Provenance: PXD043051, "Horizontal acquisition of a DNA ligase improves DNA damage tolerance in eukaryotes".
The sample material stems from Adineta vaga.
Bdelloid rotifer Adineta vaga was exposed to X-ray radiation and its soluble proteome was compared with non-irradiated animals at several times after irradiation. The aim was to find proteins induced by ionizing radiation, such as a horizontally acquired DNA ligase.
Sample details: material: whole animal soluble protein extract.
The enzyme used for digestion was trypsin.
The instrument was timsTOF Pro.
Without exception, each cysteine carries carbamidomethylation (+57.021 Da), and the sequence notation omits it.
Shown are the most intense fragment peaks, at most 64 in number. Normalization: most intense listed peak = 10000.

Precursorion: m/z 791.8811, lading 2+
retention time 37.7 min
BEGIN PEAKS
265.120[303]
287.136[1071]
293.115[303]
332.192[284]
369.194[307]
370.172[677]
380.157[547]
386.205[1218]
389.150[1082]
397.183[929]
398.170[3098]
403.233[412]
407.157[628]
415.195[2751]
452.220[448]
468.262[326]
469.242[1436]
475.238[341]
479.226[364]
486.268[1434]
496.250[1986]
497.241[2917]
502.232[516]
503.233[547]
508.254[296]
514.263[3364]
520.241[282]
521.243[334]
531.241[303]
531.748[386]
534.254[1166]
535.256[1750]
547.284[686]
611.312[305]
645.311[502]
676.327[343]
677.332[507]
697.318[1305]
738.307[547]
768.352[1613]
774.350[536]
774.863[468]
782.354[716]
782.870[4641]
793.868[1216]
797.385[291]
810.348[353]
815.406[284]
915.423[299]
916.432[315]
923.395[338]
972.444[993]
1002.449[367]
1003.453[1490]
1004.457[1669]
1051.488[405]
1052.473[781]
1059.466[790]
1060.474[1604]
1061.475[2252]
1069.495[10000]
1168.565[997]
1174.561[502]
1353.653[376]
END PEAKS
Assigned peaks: y3 +ANK = 332.192; y5 +SD = 534.254; y6 +Y = 697.318; y7 +A = 768.352; y8 +F = 915.423; y9 +G = 972.444; y10 +P = 1069.495; y10²⁺ = 535.256; y11 +V = 1168.565; y13 +GQ = 1353.653; y13²⁺ = 677.332; b3 +QTG = 287.136; b4 +Q = 415.195; b5 +V = 514.263; b6 +P = 611.312; b8 +GF = 815.406; y10-H2O = 1051.488; y10-NH3 = 1052.473; b4-H2O = 397.183; b4-NH3 = 398.170; b5-H2O = 496.250; b5-NH3 = 497.241; a5 = 486.268; precursor-H2O²⁺ = 782.870; TGQV internal = 386.205; y8 M+1 = 916.432
Possible peptides:
1. QTGQVPGFAYSDANK, 0.99
Molecular formula: C69H103N19O24
Calculated mass: 1581.7423 Da
Precursor mass error: +3.4 ppm
Backbone bonds with an ion: 10 of 14
Neutral mass: 1581.748 Da
Residues whose order the peaks leave open: Q1-T2, S11-D12, A13-K15